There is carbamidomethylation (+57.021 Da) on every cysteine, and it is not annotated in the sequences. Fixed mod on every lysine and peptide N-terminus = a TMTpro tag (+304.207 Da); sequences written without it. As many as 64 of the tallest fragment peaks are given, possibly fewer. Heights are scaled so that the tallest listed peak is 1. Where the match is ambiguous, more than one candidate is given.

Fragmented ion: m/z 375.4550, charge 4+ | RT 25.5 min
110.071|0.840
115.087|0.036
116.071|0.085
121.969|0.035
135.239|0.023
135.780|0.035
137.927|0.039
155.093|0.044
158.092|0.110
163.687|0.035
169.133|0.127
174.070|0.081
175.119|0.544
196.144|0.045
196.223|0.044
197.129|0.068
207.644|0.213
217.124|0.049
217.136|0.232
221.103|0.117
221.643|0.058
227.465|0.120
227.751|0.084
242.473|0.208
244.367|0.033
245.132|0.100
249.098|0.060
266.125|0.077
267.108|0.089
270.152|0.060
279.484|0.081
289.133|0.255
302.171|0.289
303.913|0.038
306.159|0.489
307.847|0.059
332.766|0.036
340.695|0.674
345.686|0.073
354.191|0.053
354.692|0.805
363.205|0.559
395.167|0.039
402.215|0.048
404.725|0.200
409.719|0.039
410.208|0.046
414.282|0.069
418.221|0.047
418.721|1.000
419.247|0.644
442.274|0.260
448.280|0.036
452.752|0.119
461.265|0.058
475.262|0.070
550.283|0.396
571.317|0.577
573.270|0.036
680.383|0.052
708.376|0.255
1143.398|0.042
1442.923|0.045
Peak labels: 418.72: b4(2+); 110.07: H immonium; 354.69: b3(2+); 419.25: y3; 571.32: b2; 175.12: y1; 306.16: y2; 550.28: y4; 442.27: b1; 289.13: y2-NH3; 708.38: b3; 217.14: int LM-CO; 158.09: y1-NH3; 245.13: int LM; 267.11: int EH; 279.48: b4(3+); 266.13: int HQ; 345.69: b3-H2O(2+); 475.26: b5(2+); 414.28: a1; 249.10: int EH-H2O; 221.64: b1(2+); 680.38: a3; 402.22: y3-NH3; 410.21: b4-NH3(2+); 409.72: b4-H2O(2+); 395.17: int EHQ
Best match: HEHQLMLMR
Confidence in the match: high
PTMs: only the fixed ones
Elemental formula: C58[13C]7H108N18[15N]2O16S2
Monoisotopic mass: 1497.7869 Da
Bonds covered: 8 of 8
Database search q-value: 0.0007
Protein's organism: Homo sapiens
Precursor neutral mass: 1497.791 Da
Stretches of unproven order: none

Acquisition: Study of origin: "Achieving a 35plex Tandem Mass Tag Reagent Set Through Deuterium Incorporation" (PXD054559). This one is from Homo sapiens. The proteins were cleaved with trypsin. The fragments were produced by HCD.